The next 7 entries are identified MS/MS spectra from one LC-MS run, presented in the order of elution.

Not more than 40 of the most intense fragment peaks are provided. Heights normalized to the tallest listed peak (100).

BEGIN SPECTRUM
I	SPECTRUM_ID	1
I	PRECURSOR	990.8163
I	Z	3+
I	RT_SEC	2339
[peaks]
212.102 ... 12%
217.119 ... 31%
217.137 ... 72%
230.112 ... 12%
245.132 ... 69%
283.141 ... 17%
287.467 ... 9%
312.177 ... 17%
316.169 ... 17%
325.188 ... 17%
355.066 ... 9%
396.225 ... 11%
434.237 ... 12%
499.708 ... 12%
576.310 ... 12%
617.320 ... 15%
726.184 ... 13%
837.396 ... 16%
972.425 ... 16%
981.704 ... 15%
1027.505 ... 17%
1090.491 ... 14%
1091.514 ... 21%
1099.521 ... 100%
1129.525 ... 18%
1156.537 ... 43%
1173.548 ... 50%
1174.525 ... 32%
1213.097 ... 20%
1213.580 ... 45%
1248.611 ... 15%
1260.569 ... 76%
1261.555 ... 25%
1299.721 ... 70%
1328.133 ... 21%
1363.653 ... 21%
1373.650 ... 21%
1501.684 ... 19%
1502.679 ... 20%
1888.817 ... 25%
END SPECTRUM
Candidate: MLATQLNPLVEEEQLSSNC(+57.02)VC(+57.02)QIHR with an M+1 precursor
Est. probability: 0.85
Lower-ranked matches: none close
Fragment assignments: {"312.177": "y2", "1173.548": "y9", "1260.569": "y10", "1373.650": "y11", "1501.684": "y12", "1888.817": "y15", "1099.521": "y18++", "1156.537": "y19++", "1213.097": "y20++", "245.132": "b2", "316.169": "b3", "217.137": "a2", "212.102": "internal NP", "230.112": "internal TQ", "325.188": "internal LNP", "1502.679": "y12 iso1"}

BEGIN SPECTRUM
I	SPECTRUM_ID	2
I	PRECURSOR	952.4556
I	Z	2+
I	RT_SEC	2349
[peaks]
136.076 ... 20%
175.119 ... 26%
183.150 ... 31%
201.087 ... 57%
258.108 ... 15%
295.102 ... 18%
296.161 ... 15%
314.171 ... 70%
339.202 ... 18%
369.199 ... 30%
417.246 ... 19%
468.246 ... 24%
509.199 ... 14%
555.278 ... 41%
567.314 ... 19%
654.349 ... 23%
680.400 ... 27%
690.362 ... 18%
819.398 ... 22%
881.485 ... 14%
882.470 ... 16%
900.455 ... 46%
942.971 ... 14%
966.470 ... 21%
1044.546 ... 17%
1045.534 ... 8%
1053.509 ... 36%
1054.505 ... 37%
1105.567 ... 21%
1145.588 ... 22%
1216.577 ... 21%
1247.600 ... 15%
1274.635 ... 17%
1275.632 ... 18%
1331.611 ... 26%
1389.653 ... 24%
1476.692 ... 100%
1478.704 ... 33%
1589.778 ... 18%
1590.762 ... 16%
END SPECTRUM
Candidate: EALISDETYNIVWGHR with an M+1 precursor
Est. probability: 0.90
Lower-ranked matches: none close
Fragment assignments: {"175.119": "y1", "369.199": "y3", "555.278": "y4", "654.349": "y5", "881.485": "y7", "1044.546": "y8", "1145.588": "y9", "1274.635": "y10", "1389.653": "y11", "1476.692": "y12", "1589.778": "y13", "201.087": "b2", "314.171": "b3", "296.161": "b3-H2O", "942.971": "prec-H2O++", "136.076": "Y immonium", "1275.632": "y10 iso1"}

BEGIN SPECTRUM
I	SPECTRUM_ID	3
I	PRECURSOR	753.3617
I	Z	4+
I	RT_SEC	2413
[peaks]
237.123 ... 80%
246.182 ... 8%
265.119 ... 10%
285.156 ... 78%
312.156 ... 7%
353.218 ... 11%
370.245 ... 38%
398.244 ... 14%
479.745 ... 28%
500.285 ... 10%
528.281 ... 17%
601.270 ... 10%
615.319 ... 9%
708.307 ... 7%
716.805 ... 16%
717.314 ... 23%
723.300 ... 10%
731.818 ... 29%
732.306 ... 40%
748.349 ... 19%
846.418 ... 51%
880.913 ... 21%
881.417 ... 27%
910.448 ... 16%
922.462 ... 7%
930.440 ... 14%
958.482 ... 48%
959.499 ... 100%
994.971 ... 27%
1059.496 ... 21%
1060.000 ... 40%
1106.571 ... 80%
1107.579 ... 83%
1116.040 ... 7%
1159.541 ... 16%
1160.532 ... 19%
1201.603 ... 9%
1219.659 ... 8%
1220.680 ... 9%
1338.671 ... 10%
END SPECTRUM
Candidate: TYQGLESLEEVC(+57.02)VYHSGVPIFHEGMK with an M+1 precursor
Est. probability: 0.90
Lower-ranked matches: none close
Fragment assignments: {"601.270": "y5", "748.349": "y6", "958.482": "y8", "479.745": "y8++", "1201.603": "y11", "1338.671": "y12", "880.913": "y15++", "930.440": "y16++", "994.971": "y17++", "1059.496": "y18++", "1116.040": "y19++", "1159.541": "y20++", "265.119": "b2", "237.123": "a2", "881.417": "y15++ iso1", "1060.000": "y18++ iso1"}

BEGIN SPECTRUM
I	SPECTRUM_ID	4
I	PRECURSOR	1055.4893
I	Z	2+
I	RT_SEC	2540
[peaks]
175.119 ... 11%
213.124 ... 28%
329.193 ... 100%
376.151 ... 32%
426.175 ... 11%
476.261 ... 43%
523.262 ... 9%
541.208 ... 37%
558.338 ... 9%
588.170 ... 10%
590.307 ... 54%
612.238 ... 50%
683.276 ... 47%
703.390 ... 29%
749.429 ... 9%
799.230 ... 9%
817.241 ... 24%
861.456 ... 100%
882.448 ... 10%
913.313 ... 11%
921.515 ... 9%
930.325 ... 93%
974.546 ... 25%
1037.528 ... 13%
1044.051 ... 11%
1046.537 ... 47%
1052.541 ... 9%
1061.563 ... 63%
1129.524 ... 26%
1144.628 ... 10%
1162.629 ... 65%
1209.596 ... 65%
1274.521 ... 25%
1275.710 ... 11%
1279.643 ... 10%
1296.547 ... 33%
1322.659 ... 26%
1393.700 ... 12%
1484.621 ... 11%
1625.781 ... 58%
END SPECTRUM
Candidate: C(+57.02)QGSGDDNLTSLGTLNFPGR with an M+1 precursor
Est. probability: 0.90
Lower-ranked matches: none close
Fragment assignments: {"175.119": "y1", "329.193": "y3", "476.261": "y4", "590.307": "y5", "703.390": "y6", "861.456": "y8", "974.546": "y9", "1061.563": "y10", "1162.629": "y11", "1275.710": "y12", "882.448": "y17++", "1144.628": "y11-H2O", "588.170": "b6-NH3", "817.241": "b8-NH3", "930.325": "b9-NH3"}

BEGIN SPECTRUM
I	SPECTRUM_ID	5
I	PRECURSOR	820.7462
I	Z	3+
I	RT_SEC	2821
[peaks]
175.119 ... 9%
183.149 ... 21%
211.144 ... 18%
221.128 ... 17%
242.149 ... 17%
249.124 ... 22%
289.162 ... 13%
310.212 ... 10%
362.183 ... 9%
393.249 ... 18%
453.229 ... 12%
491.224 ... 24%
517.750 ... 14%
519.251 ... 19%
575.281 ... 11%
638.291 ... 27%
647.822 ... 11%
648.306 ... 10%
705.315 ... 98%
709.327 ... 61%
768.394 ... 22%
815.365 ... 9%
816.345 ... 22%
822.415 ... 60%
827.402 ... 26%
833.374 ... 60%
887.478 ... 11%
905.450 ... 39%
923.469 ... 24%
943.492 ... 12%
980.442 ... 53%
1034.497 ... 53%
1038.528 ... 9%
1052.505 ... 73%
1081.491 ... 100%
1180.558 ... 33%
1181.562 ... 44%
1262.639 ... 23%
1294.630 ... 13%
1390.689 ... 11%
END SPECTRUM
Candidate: QLHEFAITEPLVTFQGETENR with an M+1 precursor
Est. probability: 0.90
Lower-ranked matches: none close
Fragment assignments: {"175.119": "y1", "289.162": "y2", "519.251": "y4", "705.315": "y6", "833.374": "y7", "980.442": "y8", "1081.491": "y9", "1180.558": "y10", "1390.689": "y12", "242.149": "b2", "815.365": "y7-H2O", "816.345": "y7-NH3", "362.183": "b3-NH3", "491.224": "b4-NH3", "638.291": "b5-NH3", "709.327": "b6-NH3", "822.415": "b7-NH3", "923.469": "b8-NH3", "1052.505": "b9-NH3", "575.281": "b10-NH3++", "1262.639": "b11-NH3", "183.149": "internal PL-CO", "211.144": "internal PL", "221.128": "internal TF-CO", "249.124": "internal TF", "310.212": "internal PLV", "1181.562": "y10 iso1"}

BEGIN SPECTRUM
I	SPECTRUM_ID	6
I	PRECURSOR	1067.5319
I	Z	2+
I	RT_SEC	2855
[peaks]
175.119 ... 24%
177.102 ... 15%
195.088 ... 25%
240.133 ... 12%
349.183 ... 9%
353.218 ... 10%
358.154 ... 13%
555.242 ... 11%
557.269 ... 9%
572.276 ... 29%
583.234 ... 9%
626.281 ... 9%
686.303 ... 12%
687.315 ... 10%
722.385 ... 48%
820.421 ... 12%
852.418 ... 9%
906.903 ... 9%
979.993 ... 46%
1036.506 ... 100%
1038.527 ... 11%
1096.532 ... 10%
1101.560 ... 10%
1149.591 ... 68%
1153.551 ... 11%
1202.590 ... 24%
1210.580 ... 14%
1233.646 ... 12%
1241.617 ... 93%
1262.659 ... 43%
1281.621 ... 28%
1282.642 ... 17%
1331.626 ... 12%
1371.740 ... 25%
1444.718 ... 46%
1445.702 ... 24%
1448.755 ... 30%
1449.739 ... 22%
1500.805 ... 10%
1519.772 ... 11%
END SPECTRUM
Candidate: (+42.01)-DASVAEAWLLGQEPYLSSR
Est. probability: 0.90
Lower-ranked matches: none close
Fragment assignments: {"175.119": "y1", "349.183": "y3", "722.385": "y6", "1036.506": "y9", "1149.591": "y10", "1448.755": "y12", "686.303": "b7", "979.993": "y18-H2O++"}

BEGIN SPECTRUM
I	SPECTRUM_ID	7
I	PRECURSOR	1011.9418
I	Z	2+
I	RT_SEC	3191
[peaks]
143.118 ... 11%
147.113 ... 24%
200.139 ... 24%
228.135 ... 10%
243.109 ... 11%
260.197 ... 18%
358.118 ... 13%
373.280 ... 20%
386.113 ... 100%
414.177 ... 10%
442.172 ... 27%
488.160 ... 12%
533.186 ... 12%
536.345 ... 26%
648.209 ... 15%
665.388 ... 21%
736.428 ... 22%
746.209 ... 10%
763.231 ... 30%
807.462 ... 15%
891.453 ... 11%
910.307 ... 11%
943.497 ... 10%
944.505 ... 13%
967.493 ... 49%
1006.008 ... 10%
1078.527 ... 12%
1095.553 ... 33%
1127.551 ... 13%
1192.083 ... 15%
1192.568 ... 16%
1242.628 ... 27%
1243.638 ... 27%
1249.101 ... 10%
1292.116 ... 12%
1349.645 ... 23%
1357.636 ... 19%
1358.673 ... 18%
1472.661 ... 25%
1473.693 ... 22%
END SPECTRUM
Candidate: QNC(+57.02)FDDFQC(+57.02)AAEYLIK with an M+1 precursor
Est. probability: 0.90
Lower-ranked matches: none close
Fragment assignments: {"147.113": "y1", "260.197": "y2", "373.280": "y3", "536.345": "y4", "665.388": "y5", "736.428": "y6", "807.462": "y7", "967.493": "y8", "1095.553": "y9", "1242.628": "y10", "1357.636": "y11", "1472.661": "y12", "243.109": "b2", "1078.527": "y9-NH3", "386.113": "b3-NH3", "533.186": "b4-NH3", "648.209": "b5-NH3", "763.231": "b6-NH3", "910.307": "b7-NH3", "1243.638": "y10 iso1"}

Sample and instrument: The sample derives from Homo sapiens. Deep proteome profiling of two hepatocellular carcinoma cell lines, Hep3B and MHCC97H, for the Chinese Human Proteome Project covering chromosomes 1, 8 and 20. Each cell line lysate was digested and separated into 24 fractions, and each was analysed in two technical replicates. Experimental condition: run type: fraction series; strain: MHCC97H; material: cells; health: hepatocellular carcinoma; method: Q Exactive, data-dependent LC-MS/MS; fraction: fraction 8. The fragmentation method was HCD.